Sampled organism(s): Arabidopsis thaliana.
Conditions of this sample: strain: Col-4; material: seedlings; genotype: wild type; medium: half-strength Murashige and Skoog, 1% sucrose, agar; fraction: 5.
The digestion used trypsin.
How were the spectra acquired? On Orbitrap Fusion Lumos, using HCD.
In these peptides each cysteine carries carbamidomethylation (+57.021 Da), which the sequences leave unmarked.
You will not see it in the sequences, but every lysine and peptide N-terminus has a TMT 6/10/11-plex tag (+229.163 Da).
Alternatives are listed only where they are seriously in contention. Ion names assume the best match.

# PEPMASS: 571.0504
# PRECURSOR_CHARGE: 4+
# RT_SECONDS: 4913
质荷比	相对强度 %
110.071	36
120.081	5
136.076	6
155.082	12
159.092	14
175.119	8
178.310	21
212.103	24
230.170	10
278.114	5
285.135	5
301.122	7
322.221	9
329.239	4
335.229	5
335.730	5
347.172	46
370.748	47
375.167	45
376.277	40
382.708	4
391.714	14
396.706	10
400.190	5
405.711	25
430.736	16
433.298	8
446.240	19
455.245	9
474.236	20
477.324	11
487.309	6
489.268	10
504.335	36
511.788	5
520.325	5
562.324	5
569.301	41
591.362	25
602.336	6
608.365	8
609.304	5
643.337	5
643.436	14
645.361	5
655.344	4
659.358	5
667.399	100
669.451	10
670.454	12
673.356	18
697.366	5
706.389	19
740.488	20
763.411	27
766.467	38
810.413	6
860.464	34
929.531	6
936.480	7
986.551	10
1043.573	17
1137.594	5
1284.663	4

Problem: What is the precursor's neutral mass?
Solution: In daltons, 2280.172, from (m/z − 1.00728) × 4.

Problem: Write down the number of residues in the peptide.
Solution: The peptide has 18 residues.

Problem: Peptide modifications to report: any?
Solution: Nope.

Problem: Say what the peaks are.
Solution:
imm. H 110.071
imm. F 120.081
y1 175.119
cleaved tag 230.170
b1 329.239
b5-H2O^2+ 396.706
b5^2+ 405.711
y8^2+ 430.736
b6-H2O^2+ 446.240
b6^2+ 455.245
b2 489.268
b7^2+ 511.788
y4 520.325
b8^2+ 569.301
y5 591.362
a4 645.361
b4-H2O 655.344
b4 673.356
y6 706.389
y7 763.411
b5 810.413
y8 860.464
b8 1137.594
b9 1284.663

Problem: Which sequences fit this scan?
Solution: VCPSHVLDFHPGDAFVVR - confident, 99%

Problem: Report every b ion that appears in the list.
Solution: b1, b2, b4, b5, b6, b7, b8 and b9.

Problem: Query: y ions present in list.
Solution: y1, y4, y5, y6, y7 and y8.